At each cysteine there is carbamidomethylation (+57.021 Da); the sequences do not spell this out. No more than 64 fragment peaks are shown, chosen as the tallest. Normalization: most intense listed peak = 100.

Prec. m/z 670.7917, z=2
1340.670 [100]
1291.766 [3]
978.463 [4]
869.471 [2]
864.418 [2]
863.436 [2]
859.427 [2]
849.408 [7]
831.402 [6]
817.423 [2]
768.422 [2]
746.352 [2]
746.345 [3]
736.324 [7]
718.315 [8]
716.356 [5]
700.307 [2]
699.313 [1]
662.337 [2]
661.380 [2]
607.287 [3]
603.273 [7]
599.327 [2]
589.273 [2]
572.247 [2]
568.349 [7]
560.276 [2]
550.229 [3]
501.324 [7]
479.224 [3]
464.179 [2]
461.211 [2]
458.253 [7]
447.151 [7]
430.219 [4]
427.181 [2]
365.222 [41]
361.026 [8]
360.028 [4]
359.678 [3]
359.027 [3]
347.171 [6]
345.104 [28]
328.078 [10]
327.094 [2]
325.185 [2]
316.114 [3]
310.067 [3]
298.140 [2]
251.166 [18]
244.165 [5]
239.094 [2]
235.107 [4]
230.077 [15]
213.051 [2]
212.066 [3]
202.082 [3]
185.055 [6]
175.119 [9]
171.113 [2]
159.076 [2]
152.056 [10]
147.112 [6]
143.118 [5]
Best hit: DNDFLEQNW[Dioxidation]K
Match confidence: 90%
Modified residues: dioxidation on W9 | Theoretical neutral mass: 1339.5681 Da | Error: +0.6 ppm | Source protein: 1-phosphatidylinositol-5-phosphate 4-kinase (ppk-2, Q9BL73) | Residues: 232-241 | Order not fixed by the main ion series: D1-N2, N8-W9
Fragment annotation: y1 = 147.112 | a2 = 202.082 | b2-H2O = 212.066 | b2-NH3 = 213.051 | b2 = 230.077 | b3-H2O = 327.094 | b3-NH3 = 328.078 | b3 = 345.104 | y2-H2O = 347.171 | y3-H2O = 461.211 | y3 = 479.224 | y4-H2O = 589.273 | y4 = 607.287 | y5-H2O = 718.315 | y5 = 736.324 | y6-H2O = 831.402 | y6 = 849.408 | y7-H2O = 978.463

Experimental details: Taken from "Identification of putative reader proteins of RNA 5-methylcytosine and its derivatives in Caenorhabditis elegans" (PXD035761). The sample under study is from Caenorhabditis elegans. Enzymatic digestion was performed using trypsin. Measured on Q Exactive. Fragment peaks have been charge-reduced to 1+ wherever their charge could be determined.